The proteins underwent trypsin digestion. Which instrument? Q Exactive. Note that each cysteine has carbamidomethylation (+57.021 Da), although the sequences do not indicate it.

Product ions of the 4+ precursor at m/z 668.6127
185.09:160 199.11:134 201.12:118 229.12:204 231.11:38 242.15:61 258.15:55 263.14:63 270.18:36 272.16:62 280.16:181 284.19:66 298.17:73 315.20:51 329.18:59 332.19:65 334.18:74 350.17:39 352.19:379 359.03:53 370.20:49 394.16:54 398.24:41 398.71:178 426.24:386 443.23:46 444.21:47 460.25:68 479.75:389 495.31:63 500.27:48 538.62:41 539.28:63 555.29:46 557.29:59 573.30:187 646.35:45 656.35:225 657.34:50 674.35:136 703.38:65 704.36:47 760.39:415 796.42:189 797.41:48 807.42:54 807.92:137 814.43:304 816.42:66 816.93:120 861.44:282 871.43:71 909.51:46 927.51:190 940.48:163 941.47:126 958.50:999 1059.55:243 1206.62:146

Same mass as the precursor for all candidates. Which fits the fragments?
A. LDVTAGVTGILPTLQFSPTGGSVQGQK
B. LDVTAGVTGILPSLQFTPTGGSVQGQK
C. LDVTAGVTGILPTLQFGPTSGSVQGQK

LDVTAGVTGILPSLQFTPTGGSVQGQK (B).

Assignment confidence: 0.99
Ions assigned: 332.19 -> y3 | 460.25 -> y4 | 280.16 -> y5 2+ | 646.35 -> y6 | 703.38 -> y7 | 352.19 -> y7 2+ | 760.39 -> y8 | 861.44 -> y9 | 958.50 -> y10 | 479.75 -> y10 2+ | 1059.55 -> y11 | 1206.62 -> y12 | 816.42 -> y16 2+ | 229.12 -> b2 | 500.27 -> b5 | 557.29 -> b6 | 656.35 -> b7 | 814.43 -> b9 | 927.51 -> b10 | 258.15 -> y2-NH3 | 443.23 -> y4-NH3 | 940.48 -> y10-H2O | 941.47 -> y10-NH3 | 807.42 -> y16-H2O 2+ | 807.92 -> y16-NH3 2+ | 539.28 -> b6-H2O | 796.42 -> b9-H2O | 909.51 -> b10-H2O | 201.12 -> a2 | 185.09 -> int PS | 199.11 -> int TP | 242.15 -> int LQ | 272.16 -> int VTA | 298.17 -> int LPS | 329.18 -> int SLQ | 426.24 -> int PSLQ | 573.30 -> int PSLQF | 674.35 -> int PSLQFT | 816.93 -> y16 2+ M+1